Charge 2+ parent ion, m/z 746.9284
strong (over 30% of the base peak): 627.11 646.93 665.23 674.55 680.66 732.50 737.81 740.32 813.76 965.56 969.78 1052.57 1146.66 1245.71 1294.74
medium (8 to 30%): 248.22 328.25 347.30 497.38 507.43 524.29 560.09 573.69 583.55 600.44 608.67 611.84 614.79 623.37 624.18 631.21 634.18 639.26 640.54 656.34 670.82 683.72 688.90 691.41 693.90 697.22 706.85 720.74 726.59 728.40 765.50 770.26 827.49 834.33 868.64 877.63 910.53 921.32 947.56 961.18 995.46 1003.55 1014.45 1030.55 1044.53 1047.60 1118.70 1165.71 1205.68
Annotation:
248.22,y(2) +TK
347.30,y(3) +V
868.64,y(7)
965.56,y(8) +P
1052.57,y(9) +S
1165.71,y(10) +L
1294.74,y(11) +E
328.25,b(3) +VVE
910.53,b(8)
1047.60,b(9) +H
1146.66,b(10) +V
1245.71,b(11) +V
947.56,y(8)-H2O
1030.55,b(9)-NH3
1118.70,a(10)
583.55,y(10)++ or y(5)
737.81,precursor-H2O++
Candidate sequences:
1. VVELSPERHVVTK, 0.99
Modifications: none; Theoretical neutral mass: 1491.8409 Da; Explained intensity: 31%; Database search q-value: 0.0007; Protein: Titin (TTN, A0ABM5EUM0); Measured neutral mass: 1491.842 Da; Order not fixed by the main ion series: E7-R8, T12-K13

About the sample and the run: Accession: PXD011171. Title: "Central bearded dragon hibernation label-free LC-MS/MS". Organism of origin: Pogona vitticeps. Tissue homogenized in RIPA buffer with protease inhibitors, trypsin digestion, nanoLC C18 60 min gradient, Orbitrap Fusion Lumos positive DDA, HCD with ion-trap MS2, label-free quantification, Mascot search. Digested with trypsin. Tandem mass spectra were obtained on Orbitrap Fusion Lumos. Fragment masses are of low resolution, good to about 0.5 m/z.